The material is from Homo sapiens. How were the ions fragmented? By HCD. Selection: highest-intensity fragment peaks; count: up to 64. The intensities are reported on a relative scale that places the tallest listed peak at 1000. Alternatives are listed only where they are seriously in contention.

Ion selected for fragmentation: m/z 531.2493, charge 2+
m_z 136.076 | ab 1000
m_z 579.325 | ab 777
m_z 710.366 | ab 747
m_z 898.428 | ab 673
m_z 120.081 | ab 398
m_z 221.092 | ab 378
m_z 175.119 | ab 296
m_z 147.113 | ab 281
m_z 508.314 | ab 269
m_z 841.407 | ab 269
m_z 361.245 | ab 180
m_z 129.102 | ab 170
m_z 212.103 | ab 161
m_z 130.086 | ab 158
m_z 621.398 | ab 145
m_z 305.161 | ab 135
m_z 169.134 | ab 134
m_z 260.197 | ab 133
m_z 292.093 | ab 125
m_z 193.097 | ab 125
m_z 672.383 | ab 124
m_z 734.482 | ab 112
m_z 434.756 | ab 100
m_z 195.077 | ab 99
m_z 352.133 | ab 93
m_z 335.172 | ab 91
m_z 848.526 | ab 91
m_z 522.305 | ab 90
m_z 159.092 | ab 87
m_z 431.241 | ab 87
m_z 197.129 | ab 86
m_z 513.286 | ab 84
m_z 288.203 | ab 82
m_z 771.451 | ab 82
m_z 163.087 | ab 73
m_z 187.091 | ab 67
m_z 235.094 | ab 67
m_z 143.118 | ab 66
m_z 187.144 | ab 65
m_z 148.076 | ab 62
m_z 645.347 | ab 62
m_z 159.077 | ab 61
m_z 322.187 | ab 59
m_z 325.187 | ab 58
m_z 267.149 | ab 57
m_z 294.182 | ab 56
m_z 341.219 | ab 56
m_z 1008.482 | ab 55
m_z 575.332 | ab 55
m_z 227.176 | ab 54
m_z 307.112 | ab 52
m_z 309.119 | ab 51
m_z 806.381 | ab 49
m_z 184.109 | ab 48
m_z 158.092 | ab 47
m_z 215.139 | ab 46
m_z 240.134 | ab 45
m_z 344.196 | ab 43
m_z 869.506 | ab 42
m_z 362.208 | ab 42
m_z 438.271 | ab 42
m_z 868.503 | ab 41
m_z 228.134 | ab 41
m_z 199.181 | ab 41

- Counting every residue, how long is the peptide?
  Number of residues: 9.

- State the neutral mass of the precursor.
  Taking the proton mass 1.00728 off the m/z and then multiplying by 2 gives 1060.484 Da.

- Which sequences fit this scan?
  1. YGMMGSLFR	0.99

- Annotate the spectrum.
  120.081 [immonium F], 136.076 [immonium Y], 158.092 [y(1)-NH3], 175.119 [y(1)], 193.097 [a(2)], 221.092 [b(2)], 305.161 [y(2)-NH3], 322.187 [y(2)], 352.133 [b(3)], 522.305 [y(4)], 579.325 [y(5)], 710.366 [y(6)], 841.407 [y(7)], 898.428 [y(8)]

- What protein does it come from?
  Cytosolic purine 5'-nucleotidase (NT5C2, P49902), residues 434 to 442.

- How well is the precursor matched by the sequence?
  The theoretical m/z is 531.2490, which gives an error of +0.6 ppm.

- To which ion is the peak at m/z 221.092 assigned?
  m/z 221.092, ion b(2), the first 2 residues (YG), charge 1+.

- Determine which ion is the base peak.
  The ion observed at m/z 136.076 is immonium Y. It represents the immonium ion of tyrosine.